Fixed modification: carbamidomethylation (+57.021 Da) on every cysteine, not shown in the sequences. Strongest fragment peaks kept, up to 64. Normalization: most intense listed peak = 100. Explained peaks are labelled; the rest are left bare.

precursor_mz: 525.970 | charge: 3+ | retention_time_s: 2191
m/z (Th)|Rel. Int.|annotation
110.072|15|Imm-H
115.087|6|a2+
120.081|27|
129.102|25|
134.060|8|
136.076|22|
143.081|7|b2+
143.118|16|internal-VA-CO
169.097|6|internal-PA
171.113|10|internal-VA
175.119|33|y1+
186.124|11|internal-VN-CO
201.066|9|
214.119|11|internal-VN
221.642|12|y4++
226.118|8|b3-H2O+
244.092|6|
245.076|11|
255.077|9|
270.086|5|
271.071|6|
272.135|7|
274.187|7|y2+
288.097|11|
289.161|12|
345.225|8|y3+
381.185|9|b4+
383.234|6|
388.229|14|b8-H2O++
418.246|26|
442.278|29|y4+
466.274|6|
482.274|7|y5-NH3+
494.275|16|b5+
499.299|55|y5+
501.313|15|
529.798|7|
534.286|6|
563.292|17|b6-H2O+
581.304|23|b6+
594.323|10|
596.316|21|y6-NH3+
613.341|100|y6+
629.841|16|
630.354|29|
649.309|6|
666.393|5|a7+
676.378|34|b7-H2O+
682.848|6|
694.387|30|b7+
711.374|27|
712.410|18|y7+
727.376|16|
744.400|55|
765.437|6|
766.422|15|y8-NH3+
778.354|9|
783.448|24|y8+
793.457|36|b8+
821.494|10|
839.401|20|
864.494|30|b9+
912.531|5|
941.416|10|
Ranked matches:
* AATHLSIVAVNGPAVR, secure, 99%
PTMs: none; Formula: C69H118N22O20; Monoisotopic mass: 1574.8893 Da; Intensity explained: 58%; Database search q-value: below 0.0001; From protein: Exodeoxyribonuclease V (FRAAL2853, Q0RLV7); Location: 706-721; Observed mass: 1574.888 Da; Order not shown by the fragments: T3-H4

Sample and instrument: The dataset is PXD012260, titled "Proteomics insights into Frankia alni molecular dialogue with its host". The sample was taken from Frankia alni ACN14a. The peptides result from digestion with trypsin. Acquired on Q Exactive.